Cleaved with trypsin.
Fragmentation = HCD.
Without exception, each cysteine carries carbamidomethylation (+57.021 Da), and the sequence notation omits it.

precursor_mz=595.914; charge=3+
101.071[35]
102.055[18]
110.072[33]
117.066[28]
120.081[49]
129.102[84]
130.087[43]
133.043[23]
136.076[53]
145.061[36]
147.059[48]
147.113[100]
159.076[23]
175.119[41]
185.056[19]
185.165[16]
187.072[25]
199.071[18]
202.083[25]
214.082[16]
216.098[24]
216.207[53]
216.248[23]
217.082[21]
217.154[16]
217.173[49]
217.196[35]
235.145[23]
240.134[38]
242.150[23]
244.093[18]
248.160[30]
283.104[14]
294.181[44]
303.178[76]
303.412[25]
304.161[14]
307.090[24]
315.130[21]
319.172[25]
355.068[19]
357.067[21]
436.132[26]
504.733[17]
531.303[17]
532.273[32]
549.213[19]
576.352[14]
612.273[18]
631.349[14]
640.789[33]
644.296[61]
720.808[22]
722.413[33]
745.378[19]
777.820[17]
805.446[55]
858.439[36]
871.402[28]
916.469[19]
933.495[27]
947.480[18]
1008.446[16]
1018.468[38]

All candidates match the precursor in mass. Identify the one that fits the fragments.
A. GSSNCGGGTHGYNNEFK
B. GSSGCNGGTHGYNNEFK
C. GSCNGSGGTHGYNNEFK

Selected: A, GSSNCGGGTHGYNNEFK. Matches (b and y ions) = 10 for A, 8 for B and 7 for C.

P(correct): 0.99
Fragment assignments:
y1 147.11
y1-H2O 129.10
imm Y 136.08
imm F 120.08
y2 294.18
y1-NH3 130.09
b2 145.06
y12²⁺ 640.79
imm H 110.07
y7 871.40
a2 117.07
internal-GGT 216.10
imm C(cam) 133.04
y13²⁺ 720.81
imm E 102.06
y11²⁺ 612.27
y8²⁺ 504.73
y14²⁺ 777.82
b3-H2O 214.08
y8 1008.45